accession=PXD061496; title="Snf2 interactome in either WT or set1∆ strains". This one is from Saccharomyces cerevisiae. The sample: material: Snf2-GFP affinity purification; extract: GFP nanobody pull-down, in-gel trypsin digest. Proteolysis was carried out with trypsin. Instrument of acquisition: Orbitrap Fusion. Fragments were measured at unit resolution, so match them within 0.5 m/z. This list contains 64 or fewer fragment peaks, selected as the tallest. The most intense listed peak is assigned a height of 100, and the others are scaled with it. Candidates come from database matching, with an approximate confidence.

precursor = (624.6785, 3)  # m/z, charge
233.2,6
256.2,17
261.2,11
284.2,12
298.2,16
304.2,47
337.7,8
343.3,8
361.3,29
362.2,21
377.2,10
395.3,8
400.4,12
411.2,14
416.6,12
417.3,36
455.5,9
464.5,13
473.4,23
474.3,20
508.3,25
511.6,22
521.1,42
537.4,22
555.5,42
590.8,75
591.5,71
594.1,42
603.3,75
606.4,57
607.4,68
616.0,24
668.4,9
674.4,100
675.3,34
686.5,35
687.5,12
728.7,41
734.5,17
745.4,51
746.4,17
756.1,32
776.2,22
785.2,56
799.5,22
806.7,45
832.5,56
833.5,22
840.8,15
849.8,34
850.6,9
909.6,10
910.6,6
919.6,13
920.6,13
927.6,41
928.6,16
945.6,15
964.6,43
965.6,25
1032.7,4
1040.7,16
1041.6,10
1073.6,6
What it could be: {"IFTPNLLQISAAE[+57.0215]LER": 0.70}
Identified fragments:
233.2,a2
261.2,b2
304.2,y2
337.7,y5++
417.3,y3
455.5,b8-H2O++
464.5,b8++ or y8-H2O++
473.4,y8++
521.1,b9++
537.4,y9++
555.5,b10-H2O++
594.1,y10++
603.3,y4
668.4,b6-H2O
674.4,y5
675.3,y5 isotope
686.5,b6
687.5,b6 isotope
728.7,b13++
745.4,y6
746.4,y6 isotope
756.1,y13++
776.2,b14-H2O++
785.2,b14++
799.5,b7
806.7,y14++
832.5,y7
833.5,y7 isotope
849.8,b15++
909.6,b8-H2O
927.6,b8
928.6,b8 isotope
945.6,y8
1040.7,b9
1041.6,b9 isotope
1073.6,y9